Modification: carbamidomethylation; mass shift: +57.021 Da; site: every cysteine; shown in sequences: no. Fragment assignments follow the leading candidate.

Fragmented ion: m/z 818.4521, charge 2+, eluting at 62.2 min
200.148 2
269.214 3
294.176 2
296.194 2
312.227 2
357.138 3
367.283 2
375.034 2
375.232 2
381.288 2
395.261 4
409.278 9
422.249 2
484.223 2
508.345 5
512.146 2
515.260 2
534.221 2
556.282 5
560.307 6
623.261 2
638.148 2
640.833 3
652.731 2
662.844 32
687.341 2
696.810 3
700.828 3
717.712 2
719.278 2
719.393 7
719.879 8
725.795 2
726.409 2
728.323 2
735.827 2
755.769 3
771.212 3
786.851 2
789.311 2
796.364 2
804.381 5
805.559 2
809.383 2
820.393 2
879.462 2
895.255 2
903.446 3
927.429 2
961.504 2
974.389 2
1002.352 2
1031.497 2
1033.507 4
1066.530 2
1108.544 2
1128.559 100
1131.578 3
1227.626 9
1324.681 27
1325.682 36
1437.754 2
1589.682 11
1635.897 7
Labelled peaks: y3 = 375.23, y5 = 560.31, y7 = 804.38, y8 = 903.45, y10 = 1031.50, y11 = 1128.56, y12 = 1227.63, y13 = 1324.68, y13^2 = 662.84, y14 = 1437.75, y14^2 = 719.39, b3 = 312.23, b4 = 409.28, b5 = 508.35, p = 1635.90, y13 isotope = 1325.68
Call: VVIPVPAGVEDGQTVR [firm]
Mods: none | Chemical formula: C72H122N20O23 | Calculated mass: 1634.8992 Da | Intensity explained: 68% | Cleavages seen: 9 of 15 | From protein: DnaJ homolog subfamily A member 3, mitochondrial (DNAJA3, A0AAA9U0R9) | Protein positions: 304-319 | Organism: Bos taurus | Precursor neutral mass: 1634.890 Da | Residues whose order the peaks leave open: A7-G8, E10-D11, G12-Q13, T14-R16

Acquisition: Taxonomy: Bos taurus. Sample conditions: material: pool of 4 embryos; time: 4-6 cell stage. Protein digestion was performed with trypsin. Instrument | timsTOF.